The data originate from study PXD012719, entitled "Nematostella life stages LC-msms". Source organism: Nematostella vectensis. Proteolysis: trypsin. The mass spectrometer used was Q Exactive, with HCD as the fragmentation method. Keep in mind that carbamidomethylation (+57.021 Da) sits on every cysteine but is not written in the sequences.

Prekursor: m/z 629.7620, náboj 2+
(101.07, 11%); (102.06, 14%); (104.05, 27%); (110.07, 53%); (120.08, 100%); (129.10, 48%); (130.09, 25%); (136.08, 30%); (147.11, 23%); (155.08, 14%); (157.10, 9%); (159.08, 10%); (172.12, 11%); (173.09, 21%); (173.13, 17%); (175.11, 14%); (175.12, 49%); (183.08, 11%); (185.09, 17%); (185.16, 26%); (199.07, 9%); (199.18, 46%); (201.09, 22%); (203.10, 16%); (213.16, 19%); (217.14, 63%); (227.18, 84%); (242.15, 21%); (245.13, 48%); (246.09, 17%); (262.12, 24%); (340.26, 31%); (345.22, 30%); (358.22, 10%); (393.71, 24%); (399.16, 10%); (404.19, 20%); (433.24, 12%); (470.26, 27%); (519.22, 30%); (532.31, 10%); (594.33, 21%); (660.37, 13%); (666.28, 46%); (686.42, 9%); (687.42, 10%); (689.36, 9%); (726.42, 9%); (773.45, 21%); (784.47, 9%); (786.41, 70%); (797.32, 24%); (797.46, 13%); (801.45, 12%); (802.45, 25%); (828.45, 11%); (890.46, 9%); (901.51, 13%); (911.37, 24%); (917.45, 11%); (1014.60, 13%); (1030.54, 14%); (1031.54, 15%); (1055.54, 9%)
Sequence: EAFNMFDNDR, confident
Modifications: none
Molecular formula: C53H75N15O19S
Order taken from the database: E1-A2, N8-D9
Interpreted peaks: 102.06 [a1]; 104.05 [immonium M]; 120.08 [immonium F]; 173.09 [a2]; 175.12 [y1]; 183.08 [b2-H2O]; 201.09 [b2]; 399.16 [y6++]; 404.19 [y3]; 519.22 [y4]; 666.28 [y5]; 797.32 [y6]; 911.37 [y7]